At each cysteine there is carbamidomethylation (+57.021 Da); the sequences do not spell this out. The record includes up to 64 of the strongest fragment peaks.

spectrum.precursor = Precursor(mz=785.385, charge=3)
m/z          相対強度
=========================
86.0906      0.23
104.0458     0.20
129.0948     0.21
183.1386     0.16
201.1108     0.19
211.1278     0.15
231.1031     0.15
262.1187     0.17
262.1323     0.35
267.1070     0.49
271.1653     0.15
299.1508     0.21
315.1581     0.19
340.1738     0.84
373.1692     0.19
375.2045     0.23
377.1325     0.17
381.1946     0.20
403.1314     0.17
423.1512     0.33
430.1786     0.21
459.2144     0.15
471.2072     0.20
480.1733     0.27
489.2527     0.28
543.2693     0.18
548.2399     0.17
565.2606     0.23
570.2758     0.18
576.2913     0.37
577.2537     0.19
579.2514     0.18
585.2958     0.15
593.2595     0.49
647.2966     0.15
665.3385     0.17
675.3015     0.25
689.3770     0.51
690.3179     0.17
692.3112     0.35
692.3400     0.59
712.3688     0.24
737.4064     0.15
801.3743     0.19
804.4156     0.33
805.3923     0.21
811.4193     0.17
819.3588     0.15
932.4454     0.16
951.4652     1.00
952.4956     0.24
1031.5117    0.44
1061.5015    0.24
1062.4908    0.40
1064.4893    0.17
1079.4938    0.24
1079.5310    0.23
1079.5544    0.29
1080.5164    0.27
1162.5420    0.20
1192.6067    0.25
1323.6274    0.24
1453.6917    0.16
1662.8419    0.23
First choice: MYQGIVPIEMLQFDISNLKD [90%]
Modified residues: none | Chemical formula: C106H168N24O32S2 | Calculated monoisotopic mass: 2353.1698 Da | Share of listed intensity explained: 39% | Cleavages seen: 11 of 19 | Observed mass: 2353.133 Da
Assigned peaks:
- 951.4652: y8
- 692.3400: b6
- 689.3770: y6
- 593.2595: b5
- 1031.5117: b9
- 1062.4908: y9-NH3
- 576.2913: y5
- 262.1323: y2
- 804.4156: y7
- 489.2527: y4
- 1192.6067: y10
- 675.3015: b6-NH3
- 1061.5015: y9-H2O
- 1323.6274: y11
- 1662.8419: y14
- 1079.5310: y9
- 1162.5420: b10

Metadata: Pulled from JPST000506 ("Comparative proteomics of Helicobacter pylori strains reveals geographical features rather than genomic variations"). Conditions of this sample: organism: Helicobacter pylori. The digestion used trypsin.